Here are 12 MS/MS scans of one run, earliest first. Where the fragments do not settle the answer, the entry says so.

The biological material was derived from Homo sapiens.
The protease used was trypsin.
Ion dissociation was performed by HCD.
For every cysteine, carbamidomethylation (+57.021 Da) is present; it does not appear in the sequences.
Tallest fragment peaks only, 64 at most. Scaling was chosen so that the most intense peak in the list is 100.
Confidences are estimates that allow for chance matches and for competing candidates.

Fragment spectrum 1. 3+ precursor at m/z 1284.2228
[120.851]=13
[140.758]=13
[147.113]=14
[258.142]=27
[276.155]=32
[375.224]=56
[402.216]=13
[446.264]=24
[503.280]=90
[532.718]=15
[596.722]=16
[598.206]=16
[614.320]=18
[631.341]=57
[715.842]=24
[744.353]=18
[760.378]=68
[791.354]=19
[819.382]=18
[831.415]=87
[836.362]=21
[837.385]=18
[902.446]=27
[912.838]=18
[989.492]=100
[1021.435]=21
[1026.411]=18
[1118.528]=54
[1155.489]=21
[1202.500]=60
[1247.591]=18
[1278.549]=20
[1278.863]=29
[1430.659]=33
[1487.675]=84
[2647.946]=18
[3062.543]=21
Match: ETPWHGQGQGQDQDQDQDQGQGPSQESAAEQGAVEK
Reliability: high, 90%
Peak assignments:
989.492 y10
503.280 y5
831.415 y8
1487.675 y15
760.378 y7
1202.500 b22-NH3++
631.341 y6
375.224 y3
1118.528 y11
1430.659 y14
276.155 y2
902.446 y9
258.142 y2-H2O
715.842 y14++
446.264 y4
836.362 b7
1021.435 b9
1278.549 parent-NH3+++
744.353 y15++
614.320 y6-NH3
147.113 y1

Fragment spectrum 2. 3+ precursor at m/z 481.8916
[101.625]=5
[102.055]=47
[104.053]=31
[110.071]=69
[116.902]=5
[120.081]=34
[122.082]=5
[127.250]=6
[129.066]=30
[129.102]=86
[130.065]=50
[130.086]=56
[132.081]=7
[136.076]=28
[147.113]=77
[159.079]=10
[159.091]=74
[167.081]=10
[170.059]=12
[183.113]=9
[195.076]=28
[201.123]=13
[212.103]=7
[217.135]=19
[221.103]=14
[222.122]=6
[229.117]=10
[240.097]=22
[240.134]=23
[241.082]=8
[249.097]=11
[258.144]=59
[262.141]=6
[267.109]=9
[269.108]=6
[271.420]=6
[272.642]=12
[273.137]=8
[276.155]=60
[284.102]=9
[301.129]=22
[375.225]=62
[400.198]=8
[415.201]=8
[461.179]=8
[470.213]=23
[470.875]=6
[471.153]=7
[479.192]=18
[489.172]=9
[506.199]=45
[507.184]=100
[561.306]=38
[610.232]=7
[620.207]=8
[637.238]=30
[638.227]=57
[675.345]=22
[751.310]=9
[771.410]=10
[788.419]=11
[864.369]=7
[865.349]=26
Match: EQ(deam)EHMINWVEK
Reliability: moderate, 80%
Not ruled out: EQEHMINWVEK via the M+1 peak (very low, 10%); EQEHMIN(deam)WVEK (very low, 5%)
Peak assignments for the leading candidate:
507.184 b4-H2O
129.102 y1-H2O
147.113 y1
159.091 W immonium
110.071 H immonium
375.225 y3
276.155 y2
258.144 y2-H2O
638.227 b5-H2O
130.086 y1-NH3
102.055 a1
561.306 y4
104.053 M immonium
865.349 b7-H2O
301.129 int NW
675.345 y5
201.123 int VE-CO
272.642 y4-NH3++
788.419 y6
249.097 int EH-H2O
771.410 y6-NH3
229.117 int VE
751.310 b6-H2O
267.109 int EH
241.082 b2-H2O
400.198 int NWV
415.201 int WVE
269.108 int HM

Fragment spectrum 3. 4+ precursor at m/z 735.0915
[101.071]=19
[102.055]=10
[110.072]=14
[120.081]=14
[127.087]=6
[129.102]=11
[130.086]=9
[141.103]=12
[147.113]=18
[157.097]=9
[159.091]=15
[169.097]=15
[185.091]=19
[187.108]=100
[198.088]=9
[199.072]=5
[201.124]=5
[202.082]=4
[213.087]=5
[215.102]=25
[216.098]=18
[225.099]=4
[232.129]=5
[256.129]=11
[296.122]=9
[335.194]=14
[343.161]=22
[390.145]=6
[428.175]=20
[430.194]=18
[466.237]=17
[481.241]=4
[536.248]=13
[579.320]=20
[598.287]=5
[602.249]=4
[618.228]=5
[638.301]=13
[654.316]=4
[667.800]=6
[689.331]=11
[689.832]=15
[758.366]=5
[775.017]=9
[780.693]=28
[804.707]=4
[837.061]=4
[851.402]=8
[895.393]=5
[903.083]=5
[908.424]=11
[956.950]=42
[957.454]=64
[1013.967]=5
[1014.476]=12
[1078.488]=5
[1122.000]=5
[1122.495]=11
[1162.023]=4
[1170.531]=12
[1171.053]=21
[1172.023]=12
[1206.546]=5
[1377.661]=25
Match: DVQSPAPSENPDVSHPEEESNIIMSTK
Reliability: very high, 99%
Peak assignments:
187.108 a2
957.454 y17++ iso1
956.950 y17++
780.693 y21+++
215.102 b2
1377.661 y12
343.161 b3
428.175 int PSEN
579.320 y5
185.091 int SP
101.071 Q immonium
147.113 y1
430.194 b4
216.098 int QS
466.237 y4
689.832 y12++ iso1
169.097 int PA
159.091 y3-H2O++
335.194 y3
110.072 H immonium
638.301 y17+++
536.248 int PDVSH
141.103 int PA-CO
1170.531 y21++
256.129 int SPA
129.102 y1-H2O
908.424 y16++
689.331 y12++
1122.495 b11
102.055 E immonium
130.086 y1-NH3
198.088 int QS-H2O
157.097 int SP-CO
598.287 b6
1078.488 y19++
213.087 int PD
1013.967 y18++
1122.000 y20++
1162.023 y21-NH3++
202.082 int SN
225.099 int SH

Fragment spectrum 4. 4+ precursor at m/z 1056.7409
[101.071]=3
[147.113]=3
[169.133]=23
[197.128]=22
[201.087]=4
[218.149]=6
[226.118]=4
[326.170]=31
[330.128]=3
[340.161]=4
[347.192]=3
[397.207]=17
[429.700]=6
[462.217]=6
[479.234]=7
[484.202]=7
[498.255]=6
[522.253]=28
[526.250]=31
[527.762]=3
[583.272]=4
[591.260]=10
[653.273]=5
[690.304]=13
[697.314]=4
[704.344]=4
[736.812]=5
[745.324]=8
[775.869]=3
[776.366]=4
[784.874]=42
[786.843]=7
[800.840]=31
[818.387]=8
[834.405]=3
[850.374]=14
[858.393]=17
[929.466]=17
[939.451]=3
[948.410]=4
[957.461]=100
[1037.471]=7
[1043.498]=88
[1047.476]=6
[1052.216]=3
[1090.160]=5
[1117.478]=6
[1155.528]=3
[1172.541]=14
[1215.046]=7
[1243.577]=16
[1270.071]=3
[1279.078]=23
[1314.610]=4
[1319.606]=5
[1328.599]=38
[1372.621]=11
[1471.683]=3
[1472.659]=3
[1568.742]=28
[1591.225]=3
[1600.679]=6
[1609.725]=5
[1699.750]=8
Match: ERSTSEPAVPPEEAEPHTEPEEQVPVEAEPQNIEDEAK
Reliability: very high, 99%
Peak assignments:
957.461 b9
1043.498 y9
784.874 y14++
1328.599 b24++
326.170 int PVE
526.250 int PVEAE
522.253 y9++
1568.742 y14
169.133 int VP-CO
1279.078 b23++
197.128 int VP
929.466 a9
397.207 int EPAV
858.393 b8
1243.577 y11
1172.541 y10
690.304 b6
1372.621 y12
591.260 y5
818.387 y7
479.234 b9++
1215.046 b22++
1037.471 b19++
484.202 int PEEQ
462.217 y4
429.700 b8++
218.149 y2
653.273 int PPEEAE
1319.606 b24-H2O++
1609.725 b15
776.366 y14-NH3++
583.272 int PEEQV
226.118 int PQ
697.314 int PQNIED
340.161 int PQN
201.087 int EA
704.344 y6
939.451 b9-H2O
775.869 y14-H2O++
1270.071 b23-H2O++
1471.683 y13
330.128 int EEA
101.071 Q immonium
147.113 y1
527.762 b10++
1472.659 y26++
1591.225 b29++
347.192 y3
834.405 y15++

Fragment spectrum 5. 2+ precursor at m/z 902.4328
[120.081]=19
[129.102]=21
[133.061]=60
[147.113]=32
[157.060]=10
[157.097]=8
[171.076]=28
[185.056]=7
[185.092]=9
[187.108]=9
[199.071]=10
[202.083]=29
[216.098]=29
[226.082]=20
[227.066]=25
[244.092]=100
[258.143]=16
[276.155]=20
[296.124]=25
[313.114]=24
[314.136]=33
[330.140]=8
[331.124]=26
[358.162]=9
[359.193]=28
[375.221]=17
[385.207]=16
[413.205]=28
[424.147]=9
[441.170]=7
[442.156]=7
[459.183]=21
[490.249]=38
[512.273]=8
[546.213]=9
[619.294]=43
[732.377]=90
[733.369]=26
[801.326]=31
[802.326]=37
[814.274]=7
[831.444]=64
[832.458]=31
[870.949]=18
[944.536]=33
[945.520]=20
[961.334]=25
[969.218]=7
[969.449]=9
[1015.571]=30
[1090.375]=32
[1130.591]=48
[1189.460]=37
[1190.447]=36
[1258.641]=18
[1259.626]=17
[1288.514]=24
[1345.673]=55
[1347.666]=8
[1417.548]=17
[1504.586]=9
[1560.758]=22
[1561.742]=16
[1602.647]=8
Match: N(deam)QSQSQDALVLEDVEK
Reliability: moderate, 65%
Not ruled out: NQ(deam)SQSQDALVLEDVEK (very low, 30%)
The peaks do not settle the modification site.
Peak assignments for the leading candidate:
244.092 b2
732.377 y6
831.444 y7
1345.673 y12
1130.591 y10
619.294 y5
490.249 y4
944.536 y8
147.113 y1
1015.571 y9
216.098 a2
331.124 b3
227.066 b2-NH3
313.114 b3-H2O
1560.758 y14
129.102 y1-H2O
459.183 b4
276.155 y2
226.082 b2-H2O
1258.641 y11
375.221 y3
258.143 y2-H2O
358.162 int LED
546.213 b5
442.156 b4-NH3
441.170 b4-H2O

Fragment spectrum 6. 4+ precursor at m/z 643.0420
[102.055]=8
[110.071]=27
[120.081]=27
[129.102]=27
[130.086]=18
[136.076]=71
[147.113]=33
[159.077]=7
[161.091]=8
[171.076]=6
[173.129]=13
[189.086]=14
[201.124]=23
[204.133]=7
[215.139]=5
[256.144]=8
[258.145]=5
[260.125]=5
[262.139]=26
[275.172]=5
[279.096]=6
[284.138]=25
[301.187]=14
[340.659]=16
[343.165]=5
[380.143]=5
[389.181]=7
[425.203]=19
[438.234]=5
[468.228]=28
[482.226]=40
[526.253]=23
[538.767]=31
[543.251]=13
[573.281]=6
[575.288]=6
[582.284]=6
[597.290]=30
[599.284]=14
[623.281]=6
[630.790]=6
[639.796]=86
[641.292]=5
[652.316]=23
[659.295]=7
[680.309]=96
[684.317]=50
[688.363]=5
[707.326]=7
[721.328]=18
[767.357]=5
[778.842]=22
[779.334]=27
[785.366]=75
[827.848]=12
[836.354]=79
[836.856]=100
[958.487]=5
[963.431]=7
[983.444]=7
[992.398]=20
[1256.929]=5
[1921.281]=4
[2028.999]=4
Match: RDAEAHPWLSDYDDLTSATYDK
Reliability: very high, 99%
Peak assignments:
836.856 b14++ iso1
680.309 b6
639.796 b11++
836.354 b14++
785.366 y7
136.076 Y immonium
684.317 y6
482.226 b8++
147.113 y1
538.767 b9++
597.290 y5
110.071 H immonium
129.102 y1-H2O
262.139 y2
284.138 int PW
526.253 y4
201.124 int LS
652.316 a6
778.842 b13++
425.203 y3
721.328 b12++
130.086 y1-NH3
340.659 b6++
189.086 int TS
599.284 int PWLSD
173.129 int LS-CO
543.251 b5
827.848 b14-NH3++
161.091 int TS-CO
102.055 E immonium
256.144 int PW-CO
159.077 int SA
389.181 b7++
573.281 b10-H2O++
582.284 b10++
279.096 int DY
171.076 int TS-H2O
630.790 b11-H2O++
380.143 int TYD
767.357 y7-H2O
260.125 int TSA
215.139 int LT

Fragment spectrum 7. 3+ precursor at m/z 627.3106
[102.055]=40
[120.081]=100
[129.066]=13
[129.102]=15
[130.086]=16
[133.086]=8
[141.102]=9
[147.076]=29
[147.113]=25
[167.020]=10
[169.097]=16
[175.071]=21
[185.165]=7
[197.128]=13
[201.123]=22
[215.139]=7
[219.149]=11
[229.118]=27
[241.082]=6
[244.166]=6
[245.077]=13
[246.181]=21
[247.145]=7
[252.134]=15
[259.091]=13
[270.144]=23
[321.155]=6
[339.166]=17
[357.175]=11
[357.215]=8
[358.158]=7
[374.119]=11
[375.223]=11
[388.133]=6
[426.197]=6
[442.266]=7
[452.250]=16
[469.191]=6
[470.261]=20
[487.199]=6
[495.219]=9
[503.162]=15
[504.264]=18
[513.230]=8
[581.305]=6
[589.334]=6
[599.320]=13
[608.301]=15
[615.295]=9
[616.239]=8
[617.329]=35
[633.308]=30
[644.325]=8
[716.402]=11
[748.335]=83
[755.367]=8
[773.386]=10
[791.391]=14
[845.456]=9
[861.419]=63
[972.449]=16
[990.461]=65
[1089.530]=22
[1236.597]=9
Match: SSPATSLFVELDEEEVK
Reliability: very high, 99%
Peak assignments:
120.081 F immonium
748.335 y6
990.461 y8
861.419 y7
102.055 E immonium
617.329 int PATSLF
633.308 y5
147.076 a2
229.118 int VE
147.113 y1
270.144 int PAT
201.123 int SL
1089.530 y9
175.071 b2
246.181 y2
470.261 int PATSL
504.264 y4
169.097 int PA
972.449 y8-H2O
130.086 y1-NH3
252.134 int PAT-H2O
129.102 y1-H2O
503.162 int DEEE
791.391 b8
245.077 int DE
259.091 int EE
219.149 int FV-CO
357.175 int SPAT
374.119 int DEE
375.223 y3
773.386 b8-H2O
141.102 int PA-CO
1236.597 y10
615.295 y5-H2O
644.325 b7
513.230 b6-H2O
357.215 y3-H2O
358.158 int ELD
247.145 int FV
241.082 int EE-H2O
426.197 b5-H2O
388.133 int EEE
487.199 int ELDE

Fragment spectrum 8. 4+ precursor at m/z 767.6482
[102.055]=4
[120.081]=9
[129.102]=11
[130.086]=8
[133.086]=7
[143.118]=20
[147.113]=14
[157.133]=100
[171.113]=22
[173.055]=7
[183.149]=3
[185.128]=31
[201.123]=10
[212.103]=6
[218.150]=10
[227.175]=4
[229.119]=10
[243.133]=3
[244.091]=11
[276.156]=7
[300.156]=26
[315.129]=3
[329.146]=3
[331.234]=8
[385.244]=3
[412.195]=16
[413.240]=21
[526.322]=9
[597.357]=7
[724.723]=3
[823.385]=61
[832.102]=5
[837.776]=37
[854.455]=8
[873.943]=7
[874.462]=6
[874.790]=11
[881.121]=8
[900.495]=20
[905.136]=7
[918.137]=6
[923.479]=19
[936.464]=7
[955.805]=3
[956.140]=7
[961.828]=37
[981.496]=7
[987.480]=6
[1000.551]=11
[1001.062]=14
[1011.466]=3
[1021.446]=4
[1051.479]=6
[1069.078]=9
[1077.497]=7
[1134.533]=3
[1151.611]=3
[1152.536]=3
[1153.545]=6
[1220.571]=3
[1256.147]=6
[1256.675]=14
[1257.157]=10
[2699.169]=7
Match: ALN(deam)GAEPNYHSLPSARTDEQALLSSILAK
Reliability: high, 90%
Peak assignments:
157.133 a2
837.776 y23+++
961.828 y27+++
185.128 b2
300.156 b3
900.495 y17++
923.479 y26+++
147.113 y1
129.102 y1-H2O
244.091 int N(deam)GA
1000.551 y19++
218.150 y2
229.119 int LN(deam)
201.123 y2-NH3
1069.078 y20++
331.234 y3
130.086 y1-NH3
173.055 int N(deam)G
212.103 int PN
227.175 int LL
102.055 E immonium
385.244 int ALLS
329.146 int EQA

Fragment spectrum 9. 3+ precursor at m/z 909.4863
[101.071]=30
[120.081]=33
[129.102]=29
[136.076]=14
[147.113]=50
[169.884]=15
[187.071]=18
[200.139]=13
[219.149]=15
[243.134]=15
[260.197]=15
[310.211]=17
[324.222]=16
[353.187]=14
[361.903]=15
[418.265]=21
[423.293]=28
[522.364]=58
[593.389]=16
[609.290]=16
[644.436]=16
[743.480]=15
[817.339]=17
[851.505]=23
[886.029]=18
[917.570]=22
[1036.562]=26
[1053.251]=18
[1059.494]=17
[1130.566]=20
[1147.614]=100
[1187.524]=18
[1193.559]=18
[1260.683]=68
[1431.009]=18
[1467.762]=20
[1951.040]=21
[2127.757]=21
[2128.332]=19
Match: VPILVAQEGESSQQLN(deam)DSSVIISALK
Reliability: high, 90%
Peak assignments:
1147.614 y11
1260.683 y12
522.364 b5
147.113 y1
101.071 Q immonium
129.102 y1-H2O
423.293 b4
1036.562 b10
917.570 y9
418.265 y4
187.071 int EG
310.211 b3
644.436 y6
260.197 y2

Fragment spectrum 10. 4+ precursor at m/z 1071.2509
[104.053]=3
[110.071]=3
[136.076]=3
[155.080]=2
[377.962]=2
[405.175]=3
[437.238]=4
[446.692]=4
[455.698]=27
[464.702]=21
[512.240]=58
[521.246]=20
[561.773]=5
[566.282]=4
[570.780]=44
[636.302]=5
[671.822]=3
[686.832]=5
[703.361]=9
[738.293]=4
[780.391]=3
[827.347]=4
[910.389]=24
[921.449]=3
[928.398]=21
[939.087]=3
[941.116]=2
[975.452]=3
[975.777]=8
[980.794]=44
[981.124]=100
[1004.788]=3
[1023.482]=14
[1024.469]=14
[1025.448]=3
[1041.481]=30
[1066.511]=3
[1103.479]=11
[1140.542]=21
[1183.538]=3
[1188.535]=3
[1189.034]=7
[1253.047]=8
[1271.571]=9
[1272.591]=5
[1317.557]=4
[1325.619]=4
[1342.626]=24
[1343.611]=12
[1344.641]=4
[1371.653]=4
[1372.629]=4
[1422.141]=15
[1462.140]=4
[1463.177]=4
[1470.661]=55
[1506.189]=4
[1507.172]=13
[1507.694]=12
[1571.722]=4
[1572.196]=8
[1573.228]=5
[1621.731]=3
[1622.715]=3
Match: HSTAEETATLVMAPPLEEGLGGAMEEMQPLHEDNFSREK
Reliability: high, 90%
Peak assignments:
981.124 y26+++ iso1
512.240 b10-H2O++
1470.661 y26++
980.794 y26+++
570.780 b11++
1041.481 b10
455.698 b9-H2O++
1342.626 b13
910.389 b9-H2O
928.398 b9
464.702 b9++
1140.542 b11
521.246 b10++
1422.141 y25++
1023.482 b10-H2O
1024.469 y8
1271.571 b12
561.773 b11-H2O++
636.302 b12++
1506.189 y27++
437.238 int PPLE
738.293 b7-H2O
1371.653 y11
1462.140 y26-NH3++
566.282 int PPLEE
1571.722 y28++
827.347 b8
104.053 M immonium
671.822 b13++
405.175 b8-H2O++
780.391 y6
110.071 H immonium

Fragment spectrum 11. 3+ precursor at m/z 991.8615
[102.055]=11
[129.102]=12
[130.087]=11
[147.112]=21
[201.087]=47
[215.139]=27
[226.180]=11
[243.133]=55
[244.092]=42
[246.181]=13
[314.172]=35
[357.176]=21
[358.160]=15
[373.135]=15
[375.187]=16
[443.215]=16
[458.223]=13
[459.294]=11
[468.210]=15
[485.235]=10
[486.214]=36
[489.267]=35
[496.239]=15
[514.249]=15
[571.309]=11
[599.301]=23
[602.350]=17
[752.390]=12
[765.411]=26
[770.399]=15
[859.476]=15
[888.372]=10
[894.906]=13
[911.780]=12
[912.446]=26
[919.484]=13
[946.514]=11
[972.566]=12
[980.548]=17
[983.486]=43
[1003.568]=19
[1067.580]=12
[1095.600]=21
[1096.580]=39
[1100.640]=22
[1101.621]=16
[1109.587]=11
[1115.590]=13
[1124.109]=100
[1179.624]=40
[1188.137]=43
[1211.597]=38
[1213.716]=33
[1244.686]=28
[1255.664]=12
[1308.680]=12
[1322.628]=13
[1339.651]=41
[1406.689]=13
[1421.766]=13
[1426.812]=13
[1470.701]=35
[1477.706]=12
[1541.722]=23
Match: LEDQLQGGQLEEVILQAEHELNLARK
Reliability: very high, 99%
Peak assignments:
1124.109 y20++
243.133 b2
1188.137 y21++
1179.624 y21-NH3++
1211.597 b11
486.214 b4
1244.686 y22++
215.139 a2
599.301 b5
1095.600 y19++
147.112 y1
357.176 int DQL
980.548 y8
373.135 int EDQ
358.160 b3
468.210 b4-H2O
458.223 a4
1322.628 b12-H2O
1115.590 y20-NH3++
1421.766 y12
1308.680 y11
129.102 y1-H2O
1109.587 y9
102.055 E immonium
946.514 y16++
571.309 a5
130.087 y1-NH3
485.235 int DQLQ

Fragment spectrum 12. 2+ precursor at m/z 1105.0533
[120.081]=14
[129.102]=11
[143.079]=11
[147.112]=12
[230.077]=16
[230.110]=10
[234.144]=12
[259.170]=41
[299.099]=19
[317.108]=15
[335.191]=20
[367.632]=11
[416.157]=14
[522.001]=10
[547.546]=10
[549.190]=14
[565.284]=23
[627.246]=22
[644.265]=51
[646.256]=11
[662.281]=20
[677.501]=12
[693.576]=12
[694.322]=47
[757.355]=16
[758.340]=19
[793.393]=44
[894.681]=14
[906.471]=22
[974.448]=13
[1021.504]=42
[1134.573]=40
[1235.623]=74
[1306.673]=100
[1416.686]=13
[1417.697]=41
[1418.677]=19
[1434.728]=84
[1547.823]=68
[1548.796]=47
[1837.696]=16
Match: DNSMTLLQATLDIVETETSK
Reliability: very high, 99%
Peak assignments:
1306.673 y12
1434.728 y13
1235.623 y11
1547.823 y14
644.265 b6-H2O
694.322 y6
793.393 y7
1021.504 y9
1417.697 y13-NH3
1134.573 y10
565.284 y5
906.471 y8
662.281 b6
335.191 y3
758.340 b7-NH3
299.099 b3-H2O
757.355 b7-H2O
230.077 b2
317.108 b3
549.190 b5
974.448 b9
1416.686 b13
234.144 y2
147.112 y1
129.102 y1-H2O